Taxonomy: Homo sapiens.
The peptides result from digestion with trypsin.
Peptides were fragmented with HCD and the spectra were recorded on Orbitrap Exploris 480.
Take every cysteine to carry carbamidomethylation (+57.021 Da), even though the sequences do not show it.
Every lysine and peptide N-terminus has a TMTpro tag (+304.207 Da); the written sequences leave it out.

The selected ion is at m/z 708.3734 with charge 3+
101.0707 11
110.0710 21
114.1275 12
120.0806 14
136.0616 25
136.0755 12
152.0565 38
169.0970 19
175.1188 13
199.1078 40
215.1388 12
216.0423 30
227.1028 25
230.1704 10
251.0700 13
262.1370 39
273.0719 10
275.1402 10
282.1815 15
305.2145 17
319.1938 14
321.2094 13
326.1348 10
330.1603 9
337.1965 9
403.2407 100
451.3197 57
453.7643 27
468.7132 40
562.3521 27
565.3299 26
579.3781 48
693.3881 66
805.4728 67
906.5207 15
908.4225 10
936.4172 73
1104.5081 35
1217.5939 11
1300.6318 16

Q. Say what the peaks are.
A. 451.3197 y1, 579.3781 y2, 805.4728 y4, 403.2407 y4++, 906.5207 y5, 453.7643 y5++, 565.3299 b2, 693.3881 b3, 936.4172 b4, 1104.5081 b6, 1217.5939 b7, 562.3521 y2-NH3, 1300.6318 b8-H2O, 908.4225 a4, 169.0970 int. PA, 199.1078 int. TP, 215.1388 int. LT, 227.1028 int. PE, 282.1815 int. PAL, 101.0707 immonium Q, 136.0755 immonium Y, 216.0423 immonium Y(ph), 305.2145 whole tag

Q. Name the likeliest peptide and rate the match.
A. PYQY[Phospho]PALTPEQK [0.99]